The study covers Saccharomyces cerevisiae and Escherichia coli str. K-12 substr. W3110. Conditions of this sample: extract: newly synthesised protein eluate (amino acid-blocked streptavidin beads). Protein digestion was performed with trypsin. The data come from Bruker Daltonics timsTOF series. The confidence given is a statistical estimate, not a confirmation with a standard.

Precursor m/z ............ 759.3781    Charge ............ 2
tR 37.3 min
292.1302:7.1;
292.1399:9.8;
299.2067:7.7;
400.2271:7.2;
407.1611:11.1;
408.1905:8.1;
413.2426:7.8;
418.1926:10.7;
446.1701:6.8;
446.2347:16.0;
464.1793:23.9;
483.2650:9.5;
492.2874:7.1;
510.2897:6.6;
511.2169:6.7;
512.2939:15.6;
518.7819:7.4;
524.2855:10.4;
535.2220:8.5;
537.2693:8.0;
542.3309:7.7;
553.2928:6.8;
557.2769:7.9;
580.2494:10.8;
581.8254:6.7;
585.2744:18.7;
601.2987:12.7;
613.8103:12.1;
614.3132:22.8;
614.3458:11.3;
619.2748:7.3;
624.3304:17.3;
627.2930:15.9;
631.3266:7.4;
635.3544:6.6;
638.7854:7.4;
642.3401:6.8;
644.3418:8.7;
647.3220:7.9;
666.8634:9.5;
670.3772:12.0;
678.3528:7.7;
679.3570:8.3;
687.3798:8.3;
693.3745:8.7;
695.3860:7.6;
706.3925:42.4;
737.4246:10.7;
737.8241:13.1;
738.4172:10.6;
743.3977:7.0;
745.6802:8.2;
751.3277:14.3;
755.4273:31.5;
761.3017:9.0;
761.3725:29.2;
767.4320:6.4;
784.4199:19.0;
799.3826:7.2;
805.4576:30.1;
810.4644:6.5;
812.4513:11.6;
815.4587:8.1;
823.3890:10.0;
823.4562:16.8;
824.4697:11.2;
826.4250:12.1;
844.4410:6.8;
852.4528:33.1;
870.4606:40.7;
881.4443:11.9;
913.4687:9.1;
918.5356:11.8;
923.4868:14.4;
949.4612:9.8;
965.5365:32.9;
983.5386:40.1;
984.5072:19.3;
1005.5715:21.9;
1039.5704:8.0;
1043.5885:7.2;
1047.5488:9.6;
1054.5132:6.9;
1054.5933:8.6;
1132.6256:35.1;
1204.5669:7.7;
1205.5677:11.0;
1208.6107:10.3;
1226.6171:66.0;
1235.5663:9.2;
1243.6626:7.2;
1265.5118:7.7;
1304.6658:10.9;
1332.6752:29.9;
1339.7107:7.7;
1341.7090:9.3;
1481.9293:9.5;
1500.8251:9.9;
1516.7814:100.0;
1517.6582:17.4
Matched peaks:
| m/z | ion |
|---|---|
| 292.1302 | y2 +IC[Carbamidomethyl] |
| 407.1611 | y3 +D |
| 464.1793 | y4 +G |
| 535.2220 | y5 +A |
| 1204.5669 | y11 |
| 642.3401 | b6 |
| 755.4273 | b7 +L |
| 870.4606 | b8 +D |
| 983.5386 | b9 +I |
| 1054.5933 | b10 +A |
| 1226.6171 | b12 +GD |
| 613.8103 | b12^2 |
| 1339.7107 | b13 +I |
| 446.1701 | y4-H2O |
| 553.2928 | b5-H2O |
| 624.3304 | b6-H2O |
| 737.4246 | b7-H2O |
| 738.4172 | b7-NH3 |
| 852.4528 | b8-H2O |
| 965.5365 | b9-H2O |
| 483.2650 | b9-H2O^2 |
| 518.7819 | b10-H2O^2 |
| 1208.6107 | b12-H2O |
| 614.3458 | a6 |
| 1205.5677 | y11 isotope |
Best hit: EIAEKALDIAGDIC[Carbamidomethyl]
Posterior probability: 99%
Modifications: carbamidomethylation on C14
Calculated monoisotopic mass: 1516.7443 Da
Precursor error: -1.8 ppm
Intensity explained: 31%
Bonds covered: 9 of 13
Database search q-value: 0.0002
Protein's organism: Escherichia coli
Neutral mass: 1516.742 Da